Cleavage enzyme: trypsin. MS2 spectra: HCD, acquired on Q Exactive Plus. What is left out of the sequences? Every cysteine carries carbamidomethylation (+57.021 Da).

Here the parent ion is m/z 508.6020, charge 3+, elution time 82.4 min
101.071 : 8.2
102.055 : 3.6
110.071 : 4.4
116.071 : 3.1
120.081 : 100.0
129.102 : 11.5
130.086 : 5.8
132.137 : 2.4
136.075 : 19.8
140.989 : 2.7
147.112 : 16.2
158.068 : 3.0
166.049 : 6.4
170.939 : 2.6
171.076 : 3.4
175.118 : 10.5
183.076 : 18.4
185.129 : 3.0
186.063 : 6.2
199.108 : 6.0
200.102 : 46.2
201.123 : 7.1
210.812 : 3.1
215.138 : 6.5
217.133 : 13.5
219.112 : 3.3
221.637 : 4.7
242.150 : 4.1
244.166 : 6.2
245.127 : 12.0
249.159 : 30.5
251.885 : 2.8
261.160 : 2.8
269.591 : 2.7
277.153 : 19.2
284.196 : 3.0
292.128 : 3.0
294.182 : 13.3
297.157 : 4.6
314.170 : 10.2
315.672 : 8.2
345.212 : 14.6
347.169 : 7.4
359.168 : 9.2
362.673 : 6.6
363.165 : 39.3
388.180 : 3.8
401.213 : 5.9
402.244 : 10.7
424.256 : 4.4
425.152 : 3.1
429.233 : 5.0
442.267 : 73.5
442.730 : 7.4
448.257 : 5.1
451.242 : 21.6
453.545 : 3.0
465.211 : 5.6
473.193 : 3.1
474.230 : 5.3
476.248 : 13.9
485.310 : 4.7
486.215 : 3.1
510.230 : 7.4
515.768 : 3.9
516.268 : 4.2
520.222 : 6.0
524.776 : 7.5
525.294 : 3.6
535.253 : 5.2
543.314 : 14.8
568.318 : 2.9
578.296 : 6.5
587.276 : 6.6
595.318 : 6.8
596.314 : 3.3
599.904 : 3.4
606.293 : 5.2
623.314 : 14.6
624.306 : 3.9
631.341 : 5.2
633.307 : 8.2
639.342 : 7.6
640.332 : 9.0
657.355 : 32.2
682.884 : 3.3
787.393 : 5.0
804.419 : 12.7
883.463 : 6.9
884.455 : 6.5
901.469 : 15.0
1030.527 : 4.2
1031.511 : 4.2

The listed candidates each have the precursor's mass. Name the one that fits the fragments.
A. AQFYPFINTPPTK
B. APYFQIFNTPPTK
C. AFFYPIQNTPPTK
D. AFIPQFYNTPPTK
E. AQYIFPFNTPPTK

Candidate E.

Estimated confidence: secure
Fragment annotation:
  101.071 Imm-Q
  116.071 y2-NH3 2+
  120.081 Imm-F
  129.102 y1-H2O
  130.086 y1-NH3
  136.075 Imm-Y
  147.112 y1
  183.076 b2-NH3
  199.108 int(TP)
  200.102 b2
  217.133 int(FP-CO)
  221.637 y4 2+
  245.127 int(FP)
  249.159 int(YI-CO)
  261.160 int(IF)
  277.153 int(YI)
  292.128 int(QY)
  345.212 y3
  359.168 int(PFN)
  363.165 b3
  424.256 y4-H2O
  442.267 y4
  442.730 y8-NH3 2+
  448.257 a4
  451.242 y8 2+
  476.248 b4
  515.768 y9-H2O 2+
  516.268 y9-H2O 2+ 13C
  524.776 y9 2+
  543.314 y5
  595.318 a5
  606.293 b5-NH3
  623.314 b5
  639.342 y6-H2O
  640.332 y6-NH3
  657.355 y6
  787.393 y7-NH3
  804.419 y7
  883.463 y8-H2O
  884.455 y8-NH3
  901.469 y8
  1030.527 y9-H2O
  1031.511 y9-NH3